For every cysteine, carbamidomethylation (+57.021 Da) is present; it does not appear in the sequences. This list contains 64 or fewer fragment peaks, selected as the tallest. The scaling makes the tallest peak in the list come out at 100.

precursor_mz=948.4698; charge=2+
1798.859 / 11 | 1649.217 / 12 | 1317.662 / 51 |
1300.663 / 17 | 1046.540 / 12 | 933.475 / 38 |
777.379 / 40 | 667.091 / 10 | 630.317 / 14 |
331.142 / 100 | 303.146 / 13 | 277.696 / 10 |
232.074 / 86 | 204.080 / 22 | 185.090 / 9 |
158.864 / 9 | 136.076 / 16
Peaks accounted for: int(PS) (185.090); a2+ (204.080); b2+ (232.074); a3+ (303.146); b3+ (331.142); y6+ (630.317); y7+ (777.379); y9+ (933.475); y13-NH3+ (1300.663); y13+ (1317.662)
Plausible peptides: {"CAVFTPSSIGVFGNNTPK": "high, 90%"}
Mods: only the fixed ones
Molecular formula: C84H130N22O26S
Monoisotopic mass: 1894.9247 Da
Share of listed intensity explained: 83%
Measured neutral mass: 1894.925 Da
Cleavage: one end was not made by the enzyme

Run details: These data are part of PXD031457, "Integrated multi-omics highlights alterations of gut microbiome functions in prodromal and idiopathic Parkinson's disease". Experimental condition: organism: human gut metagenome; material: feces. Digest: trypsin. Source instrument: Q Exactive HF.